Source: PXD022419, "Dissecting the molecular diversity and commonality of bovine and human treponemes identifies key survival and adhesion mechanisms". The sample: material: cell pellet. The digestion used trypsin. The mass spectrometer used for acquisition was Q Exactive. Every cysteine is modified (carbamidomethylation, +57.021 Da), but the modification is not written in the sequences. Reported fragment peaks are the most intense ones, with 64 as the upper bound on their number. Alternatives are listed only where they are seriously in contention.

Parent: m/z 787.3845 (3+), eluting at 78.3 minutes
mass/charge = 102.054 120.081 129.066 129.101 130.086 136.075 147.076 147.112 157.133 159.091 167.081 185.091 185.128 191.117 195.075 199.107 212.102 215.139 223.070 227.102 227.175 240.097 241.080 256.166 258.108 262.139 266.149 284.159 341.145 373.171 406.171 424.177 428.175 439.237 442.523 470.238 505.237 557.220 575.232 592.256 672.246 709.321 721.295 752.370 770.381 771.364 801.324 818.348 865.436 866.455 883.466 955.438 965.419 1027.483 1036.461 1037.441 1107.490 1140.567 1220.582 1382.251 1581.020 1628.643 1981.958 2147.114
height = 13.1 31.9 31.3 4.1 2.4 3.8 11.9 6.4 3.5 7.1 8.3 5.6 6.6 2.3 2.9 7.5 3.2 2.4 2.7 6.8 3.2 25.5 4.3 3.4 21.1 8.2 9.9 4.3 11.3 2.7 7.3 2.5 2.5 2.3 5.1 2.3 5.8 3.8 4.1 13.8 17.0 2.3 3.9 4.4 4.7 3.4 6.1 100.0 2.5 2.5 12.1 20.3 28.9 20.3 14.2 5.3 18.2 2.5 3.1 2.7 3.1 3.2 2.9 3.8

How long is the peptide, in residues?
The peptide is 22 residues long.

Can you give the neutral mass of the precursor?
2359.132 Da, i.e. (m/z − 1.00728) × 3.

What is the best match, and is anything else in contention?
EQPSVWTAGALLAAFPENSEDK
Certainty: near certain
Close rivals: none

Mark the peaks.
102.054 = a1; 120.081 = Imm-F; 129.066 = int. AG; 129.101 = y1-18; 130.086 = y1-17; 147.112 = y1; 157.133 = int. AL-28; 159.091 = Imm-W; 167.081 = int. PS-18; 185.091 = int. PS; 185.128 = int. AL; 199.107 = int. PE-28; 227.102 = int. PE; 227.175 = int. LL; 240.097 = b2-18; 241.080 = b2-17; 256.166 = int. LAA; 258.108 = b2; 262.139 = y2; 266.149 = int. PSV-18; 284.159 = int. PSV; 341.145 = int. PEN; 373.171 = y3-18; 424.177 = b4-18; 428.175 = int. PENS; 470.238 = int. PSVW; 557.220 = int. PENSE; 575.232 = y5-17; 592.256 = y5; 672.246 = int. PENSED; 721.295 = y6; 801.324 = y7-17; 818.348 = y7; 965.419 = y8; 1027.483 = b10; 1036.461 = y9; 1107.490 = y10; 1140.567 = b11; 1220.582 = y11

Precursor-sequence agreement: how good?
Error -0.6 ppm vs. calculated m/z 787.3850.

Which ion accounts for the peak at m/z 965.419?
The peak at m/z 965.419 comes from y8, that is, the last 8 residues (FPENSEDK), charge 1+.